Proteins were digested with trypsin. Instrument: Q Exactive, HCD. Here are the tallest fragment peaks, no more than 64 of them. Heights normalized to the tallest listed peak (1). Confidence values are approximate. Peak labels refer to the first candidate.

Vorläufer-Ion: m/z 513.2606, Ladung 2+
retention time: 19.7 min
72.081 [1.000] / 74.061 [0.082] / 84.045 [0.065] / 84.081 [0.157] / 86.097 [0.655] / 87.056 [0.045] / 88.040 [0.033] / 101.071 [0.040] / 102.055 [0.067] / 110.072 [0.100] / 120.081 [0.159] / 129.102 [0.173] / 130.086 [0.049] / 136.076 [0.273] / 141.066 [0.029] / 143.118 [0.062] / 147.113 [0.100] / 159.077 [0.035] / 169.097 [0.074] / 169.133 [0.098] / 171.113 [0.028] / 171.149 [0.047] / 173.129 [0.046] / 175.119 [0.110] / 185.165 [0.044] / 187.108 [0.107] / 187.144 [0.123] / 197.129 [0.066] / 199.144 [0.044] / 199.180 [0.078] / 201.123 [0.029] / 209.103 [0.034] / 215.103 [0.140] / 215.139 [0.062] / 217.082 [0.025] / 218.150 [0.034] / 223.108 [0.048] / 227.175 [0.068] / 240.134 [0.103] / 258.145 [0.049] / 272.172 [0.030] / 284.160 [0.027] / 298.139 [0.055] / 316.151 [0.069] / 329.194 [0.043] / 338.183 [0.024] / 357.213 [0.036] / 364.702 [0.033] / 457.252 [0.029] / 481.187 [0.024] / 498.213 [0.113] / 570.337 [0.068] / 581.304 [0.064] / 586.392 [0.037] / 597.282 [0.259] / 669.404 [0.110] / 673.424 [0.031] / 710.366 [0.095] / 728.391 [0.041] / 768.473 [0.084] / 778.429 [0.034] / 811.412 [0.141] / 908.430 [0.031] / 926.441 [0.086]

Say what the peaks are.
y1 (175.119) | y2 (338.183) | y3 (498.213) | y4 (597.282) | y5 (710.366) | y6 (811.412) | y7 (926.441) | b2 (215.103) | b3 (316.151) | y3-NH3 (481.187) | y7-H2O (908.430) | b3-H2O (298.139) | a2 (187.108) | internal TL-CO (187.144) | internal TL-H2O (197.129) | internal TL (215.139) | internal DT (217.082) | imm V (72.081) | imm T (74.061) | imm L/I (86.097) | imm D (88.040) | imm Y (136.076)

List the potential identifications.
VDTLVC(+57.02)YR
Estimated probability: 99%
Next best: nothing close